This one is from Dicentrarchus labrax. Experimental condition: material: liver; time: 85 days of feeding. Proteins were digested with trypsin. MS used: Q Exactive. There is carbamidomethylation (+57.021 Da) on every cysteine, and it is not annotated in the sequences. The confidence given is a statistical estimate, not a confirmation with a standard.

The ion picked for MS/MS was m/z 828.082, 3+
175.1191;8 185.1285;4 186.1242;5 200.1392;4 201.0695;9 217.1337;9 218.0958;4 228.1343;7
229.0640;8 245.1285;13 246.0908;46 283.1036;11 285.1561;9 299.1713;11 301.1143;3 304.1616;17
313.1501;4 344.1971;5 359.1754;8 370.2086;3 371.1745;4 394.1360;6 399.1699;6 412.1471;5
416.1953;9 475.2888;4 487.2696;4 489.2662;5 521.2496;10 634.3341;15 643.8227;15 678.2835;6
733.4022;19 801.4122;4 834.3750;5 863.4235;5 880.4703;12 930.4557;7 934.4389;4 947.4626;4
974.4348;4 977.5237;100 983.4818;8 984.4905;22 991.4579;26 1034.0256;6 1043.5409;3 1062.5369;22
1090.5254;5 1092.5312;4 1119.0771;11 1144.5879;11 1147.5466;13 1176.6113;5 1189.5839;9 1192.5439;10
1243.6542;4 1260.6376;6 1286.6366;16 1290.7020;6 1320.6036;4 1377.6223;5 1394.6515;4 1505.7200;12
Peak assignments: 175.1191 (y1 +R); 521.2496 (y4 +SCV); 634.3341 (y5 +L); 733.4022 (y6 +V); 880.4703 (y7 +F); 977.5237 (y8 +P); 489.2662 (y8 2+); 1290.7020 (y11 +QGK); 984.4905 (y17 2+); 1034.0256 (y18 2+ +V); 1062.5369 (y19 2+ +G); 1119.0771 (y20 2+ +L); 246.0908 (b2 +MN); 359.1754 (b3 +L); 416.1953 (b4 +G); 1192.5439 (b11); 1320.6036 (b12 +Q); 1377.6223 (b13 +G); 1505.7200 (b14 +K); 947.4626 (y16-NH3 2+); 229.0640 (b2-NH3); 399.1699 (b4-NH3); 218.0958 (a2); 186.1242 (int(GK)); 200.1392 (int(NL-CO)); 217.1337 (int(PF-CO)); 228.1343 (int(NL)); 245.1285 (int(PF)); 285.1561 (int(NLG)); 301.1143 (int(DQG)); 344.1971 (int(PFV))
Candidate: MNLGVGAYRDDQGKPFVLSCVR (99%)
Mods: only the fixed ones
Monoisotopic mass: 2481.2257 Da
Matched intensity: 63%
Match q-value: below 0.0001
From protein: Aspartate aminotransferase (LOC127351628, A0A8C4EX40)
Protein's organism: Dicentrarchus labrax
Order taken from the database: M1-N2, G6-D11, S19-V21